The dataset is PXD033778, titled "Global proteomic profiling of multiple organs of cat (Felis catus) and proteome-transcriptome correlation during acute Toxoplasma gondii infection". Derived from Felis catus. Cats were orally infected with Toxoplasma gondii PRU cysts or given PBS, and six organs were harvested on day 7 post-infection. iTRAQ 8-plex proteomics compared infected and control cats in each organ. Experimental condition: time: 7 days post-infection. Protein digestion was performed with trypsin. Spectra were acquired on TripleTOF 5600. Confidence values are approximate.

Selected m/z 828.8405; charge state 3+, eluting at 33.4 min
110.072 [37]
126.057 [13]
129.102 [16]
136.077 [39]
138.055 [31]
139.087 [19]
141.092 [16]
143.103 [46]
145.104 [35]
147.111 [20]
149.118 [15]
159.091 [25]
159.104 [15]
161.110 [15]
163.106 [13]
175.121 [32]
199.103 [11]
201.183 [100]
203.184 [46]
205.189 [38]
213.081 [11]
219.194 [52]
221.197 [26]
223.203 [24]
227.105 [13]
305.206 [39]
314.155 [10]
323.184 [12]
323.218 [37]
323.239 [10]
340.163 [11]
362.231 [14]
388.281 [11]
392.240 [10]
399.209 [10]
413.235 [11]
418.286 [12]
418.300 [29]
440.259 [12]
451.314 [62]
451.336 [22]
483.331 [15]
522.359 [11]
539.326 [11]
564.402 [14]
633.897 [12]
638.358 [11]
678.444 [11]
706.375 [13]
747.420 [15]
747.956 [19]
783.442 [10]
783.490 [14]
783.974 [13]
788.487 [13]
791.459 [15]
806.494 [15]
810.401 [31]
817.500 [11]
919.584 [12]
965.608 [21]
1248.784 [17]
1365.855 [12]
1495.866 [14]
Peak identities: 451.31 y1 +K(itraq8); 564.40 y2 +L; 678.44 y3 +N; 806.49 y4 +Q; 919.58 y5 +L; 418.30 b1 +(itraq8)-I; 965.61 b3 +K(itraq8)D; 633.90 b6^2 +LST; 1365.86 b7 +V; 747.96 b8^2 +E; 788.49 y4-H2O; 1248.78 b6-H2O
Candidates:
* (itraq8)-IK(itraq8)DLSTVEALQNLK(itraq8) | 99%
Chemical formula: C90[13C]21H194N27[15N]3O32
Calculated mass: 2483.5091 Da
Precursor mass error: -3.8 ppm
Cleavages seen: 10 of 13
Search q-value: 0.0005
Protein: Acidic leucine-rich nuclear phosphoprotein 32 family member (ANP32E, A0ABI8ABQ6)
Location: 100-113
Taxon: Felis catus
Order not shown by the fragments: K2-D3, L4-T6